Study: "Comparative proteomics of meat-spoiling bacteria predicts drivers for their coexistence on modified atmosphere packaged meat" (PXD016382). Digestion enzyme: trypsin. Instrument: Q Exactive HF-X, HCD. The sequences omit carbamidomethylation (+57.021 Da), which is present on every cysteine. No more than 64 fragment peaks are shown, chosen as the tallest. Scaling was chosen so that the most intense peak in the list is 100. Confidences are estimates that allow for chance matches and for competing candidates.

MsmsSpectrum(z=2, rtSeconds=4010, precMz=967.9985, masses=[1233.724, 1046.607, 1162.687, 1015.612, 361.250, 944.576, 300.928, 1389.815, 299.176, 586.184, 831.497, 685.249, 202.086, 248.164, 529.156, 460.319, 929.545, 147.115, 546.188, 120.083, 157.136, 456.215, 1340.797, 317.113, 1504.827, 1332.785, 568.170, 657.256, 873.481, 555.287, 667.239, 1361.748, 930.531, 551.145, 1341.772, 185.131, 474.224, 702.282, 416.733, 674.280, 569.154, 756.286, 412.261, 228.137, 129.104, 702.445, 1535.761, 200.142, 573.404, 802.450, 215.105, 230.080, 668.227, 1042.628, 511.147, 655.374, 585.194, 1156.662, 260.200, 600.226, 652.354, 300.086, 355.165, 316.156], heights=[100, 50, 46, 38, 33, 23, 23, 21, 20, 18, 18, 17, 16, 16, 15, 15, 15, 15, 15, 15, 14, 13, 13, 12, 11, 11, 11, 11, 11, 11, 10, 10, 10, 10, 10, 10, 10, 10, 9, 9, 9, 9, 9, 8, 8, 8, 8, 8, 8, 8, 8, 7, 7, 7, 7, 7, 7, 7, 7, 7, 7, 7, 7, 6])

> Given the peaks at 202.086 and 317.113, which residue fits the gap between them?
The interval measures 115.027 and matches aspartate (D), residue mass 115.027.

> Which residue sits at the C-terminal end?
Lysine (K).

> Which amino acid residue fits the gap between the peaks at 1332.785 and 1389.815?
A gap of 57.030 fits glycine (G), residue mass 57.021.

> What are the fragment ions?
y1 at 147.115; y2 at 248.164; y3 at 361.250; y4 at 460.319; y5 at 573.404; y6 at 702.445; y7 at 831.497; y8 at 944.576; y9 at 1015.612; y10 at 1162.687; y11 at 1233.724; y12 at 1332.785; y13 at 1389.815; y14 at 1504.827; b2 at 202.086; b3 at 317.113; b5 at 546.188; b7 at 702.282; y1-H2O at 129.104; b3-NH3 at 300.086; b5-NH3 at 529.156; b6-H2O at 585.194; b6-NH3 at 586.184; b7-NH3 at 685.249; b8-NH3 at 756.286; a7 at 674.280; int. AI-CO at 157.136; int. AI at 185.131; int. GVA at 228.137; int. ND at 230.080; imm. F at 120.083

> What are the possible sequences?
SNDNDGVAFAIEELVLTK
Probability: 99%
Next best: none
Probably mixed in: DVTGTVDSIPLIASSIMSK, 2+, precursor 967.52. Ions: b2 at 215.105; b3 at 316.156; b5 at 474.224; y10 at 1046.607; y13 at 1361.748